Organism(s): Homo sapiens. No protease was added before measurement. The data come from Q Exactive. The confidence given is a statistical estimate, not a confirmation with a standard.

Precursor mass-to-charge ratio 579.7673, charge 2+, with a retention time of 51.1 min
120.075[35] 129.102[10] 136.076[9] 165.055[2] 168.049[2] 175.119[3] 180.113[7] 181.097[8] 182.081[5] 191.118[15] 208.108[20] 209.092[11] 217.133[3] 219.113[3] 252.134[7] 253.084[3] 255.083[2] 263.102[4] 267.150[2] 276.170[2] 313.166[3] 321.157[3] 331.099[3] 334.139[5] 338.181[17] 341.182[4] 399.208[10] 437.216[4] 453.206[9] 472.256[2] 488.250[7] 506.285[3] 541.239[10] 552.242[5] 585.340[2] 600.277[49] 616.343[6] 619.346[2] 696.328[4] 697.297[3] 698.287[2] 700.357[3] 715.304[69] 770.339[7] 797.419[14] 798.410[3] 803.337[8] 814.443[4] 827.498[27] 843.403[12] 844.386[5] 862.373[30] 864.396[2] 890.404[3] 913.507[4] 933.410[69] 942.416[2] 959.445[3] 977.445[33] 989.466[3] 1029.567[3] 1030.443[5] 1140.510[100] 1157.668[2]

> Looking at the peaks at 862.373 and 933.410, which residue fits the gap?
Measured gap 71.037 versus residue mass 71.037: a match to alanine (A).

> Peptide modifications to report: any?
No reportable modification.

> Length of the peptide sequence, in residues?
Its length is 9 residues.

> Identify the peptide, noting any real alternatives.
QPAFDFDRY
Estimated confidence: very high

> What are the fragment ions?
  933.410 y7
  715.304 y5
  600.277 y4
  977.445 b8
  862.373 y6
  208.108 b2-H2O
  338.181 y2
  191.118 internal AF-CO
  209.092 b2-NH3
  541.239 b5-H2O
  453.206 y3
  136.076 immonium Y
  803.337 b7-H2O
  334.139 internal AFD
  182.081 y1
  263.102 internal FD
  321.157 y2-NH3
  697.297 y5-H2O
  219.113 internal AF
  959.445 b8-H2O

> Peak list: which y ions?
y1, y2, y3, y4, y5, y6 and y7.

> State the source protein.
Zinc finger C3HC-type protein 1 (ZC3HC1, Q86WB0), residues 129 to 137.

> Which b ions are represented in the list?
b8.

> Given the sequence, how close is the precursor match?
Error +5.1 ppm vs. calculated m/z 579.7644.